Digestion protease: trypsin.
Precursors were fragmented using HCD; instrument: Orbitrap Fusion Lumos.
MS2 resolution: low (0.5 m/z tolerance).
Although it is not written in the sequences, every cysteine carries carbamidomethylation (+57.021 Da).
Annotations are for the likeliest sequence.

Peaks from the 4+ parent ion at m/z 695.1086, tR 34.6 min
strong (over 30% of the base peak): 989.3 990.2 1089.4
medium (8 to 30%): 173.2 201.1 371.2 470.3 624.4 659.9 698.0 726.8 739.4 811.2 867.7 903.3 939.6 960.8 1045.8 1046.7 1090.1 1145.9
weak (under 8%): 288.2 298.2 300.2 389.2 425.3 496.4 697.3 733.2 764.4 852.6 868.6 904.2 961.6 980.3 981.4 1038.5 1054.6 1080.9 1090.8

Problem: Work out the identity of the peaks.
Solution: 425.3 [y3 +HLR]; 496.4 [y4 +A]; 624.4 [y5 +Q]; 739.4 [y6 +D]; 852.6 [y7 +L]; 939.6 [y8 +S]; 1054.6 [y9 +D]; 733.2 [y14^2]; 811.2 [y15^2 +R]; 867.7 [y16^2 +I]; 903.3 [y17^2 +A]; 960.8 [y18^2 +D]; 989.3 [y19^2 +G]; 659.9 [y19^3]; 1045.8 [y20^2 +I]; 1089.4 [y21^2 +S]; 726.8 [y21^3]; 1145.9 [y22^2 +L]; 764.4 [y22^3]; 173.2 [b2 +AT]; 389.2 [b4 +DT]; 371.2 [b4-18]; 470.3 [y8^2 or b5-18]

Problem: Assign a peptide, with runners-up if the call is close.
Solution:
- ATDTVLSIGDAIRPGANADSLDQAHLR (confidence 99%)